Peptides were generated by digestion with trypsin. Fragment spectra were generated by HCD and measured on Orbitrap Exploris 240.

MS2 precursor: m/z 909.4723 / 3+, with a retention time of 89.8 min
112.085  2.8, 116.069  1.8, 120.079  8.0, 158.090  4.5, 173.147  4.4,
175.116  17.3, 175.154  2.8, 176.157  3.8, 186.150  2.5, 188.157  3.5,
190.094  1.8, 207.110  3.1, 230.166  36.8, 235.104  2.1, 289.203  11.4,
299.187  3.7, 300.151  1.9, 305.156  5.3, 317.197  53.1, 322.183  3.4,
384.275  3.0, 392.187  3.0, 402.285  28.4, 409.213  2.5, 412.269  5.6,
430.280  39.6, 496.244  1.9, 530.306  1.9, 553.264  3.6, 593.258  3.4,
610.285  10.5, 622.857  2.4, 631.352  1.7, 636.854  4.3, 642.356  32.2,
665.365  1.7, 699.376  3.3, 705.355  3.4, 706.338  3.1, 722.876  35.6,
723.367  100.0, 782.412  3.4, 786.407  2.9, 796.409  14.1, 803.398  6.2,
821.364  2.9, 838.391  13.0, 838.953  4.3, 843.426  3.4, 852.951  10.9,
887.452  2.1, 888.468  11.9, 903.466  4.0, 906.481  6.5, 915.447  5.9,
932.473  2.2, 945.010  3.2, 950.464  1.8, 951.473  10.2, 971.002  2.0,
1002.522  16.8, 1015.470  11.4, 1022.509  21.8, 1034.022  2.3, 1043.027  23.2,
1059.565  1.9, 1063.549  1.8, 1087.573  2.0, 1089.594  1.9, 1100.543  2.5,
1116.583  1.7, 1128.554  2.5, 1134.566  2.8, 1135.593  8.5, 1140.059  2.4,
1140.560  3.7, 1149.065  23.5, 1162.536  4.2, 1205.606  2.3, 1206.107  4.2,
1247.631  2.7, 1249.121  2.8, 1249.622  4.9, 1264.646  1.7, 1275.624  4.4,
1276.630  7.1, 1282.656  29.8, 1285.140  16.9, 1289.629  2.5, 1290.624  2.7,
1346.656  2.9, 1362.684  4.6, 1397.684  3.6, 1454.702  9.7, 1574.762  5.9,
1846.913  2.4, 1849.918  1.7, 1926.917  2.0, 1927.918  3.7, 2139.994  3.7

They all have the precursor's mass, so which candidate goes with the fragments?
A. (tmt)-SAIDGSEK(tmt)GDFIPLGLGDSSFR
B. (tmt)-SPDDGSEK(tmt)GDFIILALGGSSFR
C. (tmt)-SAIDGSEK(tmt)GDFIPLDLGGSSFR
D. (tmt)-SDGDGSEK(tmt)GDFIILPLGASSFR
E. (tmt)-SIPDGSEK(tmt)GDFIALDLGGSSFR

The answer is E. The number of matched b and y ions is 10 for A, 11 for B, 15 for C, 6 for D and 35 for E.

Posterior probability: 99%
Peak assignments:
112.085  Imm-R-NH3
120.079  Imm-F
158.090  y1-NH3
175.116  y1
207.110  SF-CO internal
230.166  cleaved tag
235.104  SF internal
289.203  a1
300.151  ALD internal
305.156  y2-NH3
317.197  b1
322.183  y2
392.187  y3-NH3
402.285  a2
409.213  y3
412.269  b2-H2O
430.280  b2
496.244  y4
530.306  K(tmt)GD internal
553.264  y5
593.258  y6-NH3
610.285  y6
631.352  GSEK(tmt) internal
636.854  b8 2+
642.356  b4
665.365  b9 2+
699.376  b5
705.355  y7-H2O
706.338  y7-NH3
722.876  b10 2+
723.367  y7
786.407  b6
796.409  b11 2+
821.364  y8-NH3
838.391  y8
843.426  PDGSEK(tmt) internal
852.951  b12 2+
887.452  a7
888.468  b13 2+
903.466  prec-H2O 3+
906.481  y15 2+
915.447  b7
945.010  b14 2+
951.473  y9
971.002  y16 2+
1002.522  b15 2+
1022.509  y10
1034.022  y18-H2O 2+
1043.027  y18 2+
1087.573  b17 2+
1100.543  y19 2+
1135.593  y11
1140.059  y20-H2O 2+
1140.560  y20-NH3 2+
1149.065  y20 2+
1205.606  y21 2+
1206.107  y21 2+ isotope
1264.646  y12-H2O
1282.656  y12
1397.684  y13
1454.702  y14